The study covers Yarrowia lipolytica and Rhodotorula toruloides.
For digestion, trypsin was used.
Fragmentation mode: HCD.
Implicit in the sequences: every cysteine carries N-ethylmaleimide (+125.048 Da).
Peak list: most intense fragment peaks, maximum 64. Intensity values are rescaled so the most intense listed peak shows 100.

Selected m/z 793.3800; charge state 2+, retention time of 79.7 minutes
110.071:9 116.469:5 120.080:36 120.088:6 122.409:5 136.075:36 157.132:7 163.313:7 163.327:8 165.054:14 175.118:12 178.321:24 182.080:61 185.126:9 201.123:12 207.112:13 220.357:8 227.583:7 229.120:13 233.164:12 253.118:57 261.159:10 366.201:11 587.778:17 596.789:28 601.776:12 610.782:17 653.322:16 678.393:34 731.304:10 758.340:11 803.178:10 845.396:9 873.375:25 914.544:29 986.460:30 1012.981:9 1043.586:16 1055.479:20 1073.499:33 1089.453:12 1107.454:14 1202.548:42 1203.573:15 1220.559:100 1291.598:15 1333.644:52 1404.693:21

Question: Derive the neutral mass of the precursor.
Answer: Neutral mass: 1584.745 Da; formula: (m/z − 1.00728) × 2.

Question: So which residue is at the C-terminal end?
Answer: Tyrosine, i.e. Y.

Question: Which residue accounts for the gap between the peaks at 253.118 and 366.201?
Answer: Delta = 113.083; match: leucine or isoleucine (L/I) (residue mass 113.084).

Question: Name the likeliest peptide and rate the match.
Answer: LDYGTGHELSFLAY, 99%

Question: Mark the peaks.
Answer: 110.071 = immonium H, 120.080 = immonium F, 136.075 = immonium Y, 182.080 = y1+, 201.123 = a2+, 229.120 = b2+, 233.164 = internal FL-CO, 253.118 = y2+, 261.159 = internal FL, 366.201 = y3+, 601.776 = b11-H2O++, 610.782 = b11++, 873.375 = b8+, 986.460 = b9+, 1055.479 = b10-H2O+, 1073.499 = b10+, 1202.548 = b11-H2O+, 1220.559 = b11+, 1333.644 = b12+, 1404.693 = b13+

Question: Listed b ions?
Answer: b2, b8, b9, b10, b11, b12 and b13.

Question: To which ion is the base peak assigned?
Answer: The identity of the m/z 1220.559 peak is b11+: the first 11 residues (LDYGTGHELSF), charge 1+.

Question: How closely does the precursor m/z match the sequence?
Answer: Calc. m/z 793.3803, error -0.4 ppm.